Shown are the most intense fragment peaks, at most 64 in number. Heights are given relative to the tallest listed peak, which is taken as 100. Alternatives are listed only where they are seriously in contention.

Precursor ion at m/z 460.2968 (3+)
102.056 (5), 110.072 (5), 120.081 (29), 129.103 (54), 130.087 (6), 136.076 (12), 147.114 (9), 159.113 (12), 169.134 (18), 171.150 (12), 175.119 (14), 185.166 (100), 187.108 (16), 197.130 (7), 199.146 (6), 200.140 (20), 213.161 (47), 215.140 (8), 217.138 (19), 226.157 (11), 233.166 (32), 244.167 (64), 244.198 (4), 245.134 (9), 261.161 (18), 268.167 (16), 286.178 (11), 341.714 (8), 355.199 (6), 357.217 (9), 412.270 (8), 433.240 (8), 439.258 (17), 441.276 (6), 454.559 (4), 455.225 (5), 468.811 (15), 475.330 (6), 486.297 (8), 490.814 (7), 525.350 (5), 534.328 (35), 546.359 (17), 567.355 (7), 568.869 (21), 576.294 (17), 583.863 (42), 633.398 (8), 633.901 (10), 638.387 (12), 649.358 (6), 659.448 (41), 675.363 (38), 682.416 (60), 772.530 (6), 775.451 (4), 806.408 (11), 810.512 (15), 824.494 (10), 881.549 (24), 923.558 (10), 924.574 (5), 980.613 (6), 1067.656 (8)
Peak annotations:
- y1 +K, 147.11
- y2 +P, 244.17
- y3^2+ +E, 187.11
- y4 +L, 486.30
- y6 +PV, 682.42
- y6^2+, 341.71
- y7 +K, 810.51
- y8 +A, 881.55
- y8^2+, 441.28
- y9 +V, 980.61
- y9^2+, 490.81
- y10 +S, 1067.66
- y10^2+, 534.33
- y11^2+ +V, 583.86
- y12^2+ +V, 633.40
- b2 +LV, 213.16
- y1-18, 129.10
- y1-17, 130.09
- y2-18, 226.16
- y3-18, 355.20
- y5-18, 567.36
- a2, 185.17
- internal-PV-28, 169.13
- internal-VV-28, 171.15
- internal-PV, 197.13
- internal-VV, 199.15
- internal-AK, 200.14
- internal-VVS-18, 268.17
- internal-VVS, 286.18
- internal-VSVA, 357.22
- internal-PVLE, 439.26
- Imm-E, 102.06
- y12^2+ isotope, 633.90
Plausible peptides: {"LVVSVAKPVLEPK": 0.99}
Modified residues: none
Explained intensity: 62%
Backbone bonds with an ion: 11 of 12
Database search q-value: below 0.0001
Taxon: Acididesulfobacillus acetoxydans
Measured neutral mass: 1377.869 Da
Order taken from the database: P8-V9
Probable co-eluting peptide: FLIALSKK (2+), giving b2 261.16, y4 475.33, y5 546.36, y6 659.45, y7 772.53

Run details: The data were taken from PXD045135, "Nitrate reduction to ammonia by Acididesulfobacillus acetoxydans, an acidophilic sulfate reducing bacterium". Source species: Acididesulfobacillus acetoxydans. The sample: strain: DSM 29876; material: cells; medium: anoxic basal medium with glycerol and yeast extract; time: mid-exponential phase; treatment: nitrate as electron acceptor (20 mM nitrate). Enzyme: trypsin. Note that the data were acquired on Orbitrap Exploris 480 with HCD fragmentation.